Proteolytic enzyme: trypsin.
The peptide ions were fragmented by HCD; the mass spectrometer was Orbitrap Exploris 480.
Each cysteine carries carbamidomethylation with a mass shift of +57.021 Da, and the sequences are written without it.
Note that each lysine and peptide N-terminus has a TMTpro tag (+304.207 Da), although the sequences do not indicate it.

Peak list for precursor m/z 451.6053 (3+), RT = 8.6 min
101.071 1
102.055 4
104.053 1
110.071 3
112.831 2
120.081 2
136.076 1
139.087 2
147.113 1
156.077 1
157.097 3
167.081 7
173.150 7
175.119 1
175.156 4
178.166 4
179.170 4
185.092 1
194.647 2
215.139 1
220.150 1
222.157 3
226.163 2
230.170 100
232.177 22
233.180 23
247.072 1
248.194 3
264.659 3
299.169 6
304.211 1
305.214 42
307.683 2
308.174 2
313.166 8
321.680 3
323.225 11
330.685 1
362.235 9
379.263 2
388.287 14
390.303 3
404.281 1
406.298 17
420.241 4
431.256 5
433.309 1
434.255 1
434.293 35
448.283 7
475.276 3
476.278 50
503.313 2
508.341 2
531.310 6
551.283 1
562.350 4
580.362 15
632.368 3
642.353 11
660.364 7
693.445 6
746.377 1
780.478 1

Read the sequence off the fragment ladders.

Precursor neutral mass is 1351.794 Da (m/z 451.6053, charge state 3+).

We read the y series from the C-terminus, starting from water plus a proton (19.018):
y2 580.362: +561.344 = possibly E + K(+304.21)
y3 693.445: +113.083 = L/I
y4 780.478: +87.033 = S
Delta (MH+ - last y): 572.32 = possibly H + M, after taking off the terminal +304.21

b ladder, starting at 1.007 for a proton, read from the N-terminus:
b1 362.235: +361.228 = G with the terminal +304.21
b2 476.278: +114.043 = N
b4 660.364: +184.086 = possibly P + S
What is left from the last b ion to MH+ less water: 674.43 = a gap that this step does not resolve

Between the cleavages of b 476.278 and y 780.478, by the precursor mass: 97.05 = P

From these steps alone: GNPSL[561.344]. Any L could be I.

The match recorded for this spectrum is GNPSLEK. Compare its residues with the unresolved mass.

561.344 = EK[TMTpro] (calculated 561.345)
Total: 1351.796 Da calculated, 1351.794 Da from the precursor.

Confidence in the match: 0.99
Peak identities: 226.163 y1++ +K | 580.362 y2 +E | 693.445 y3 +L | 780.478 y4 +S | 362.235 b1 +G | 476.278 b2 +N | 660.364 b4 +PS | 433.309 y1-H2O | 434.293 y1-NH3 | 562.350 y2-H2O | 642.353 b4-H2O | 448.283 a2 | 632.368 a4 | 102.055 immonium E | 305.214 intact tag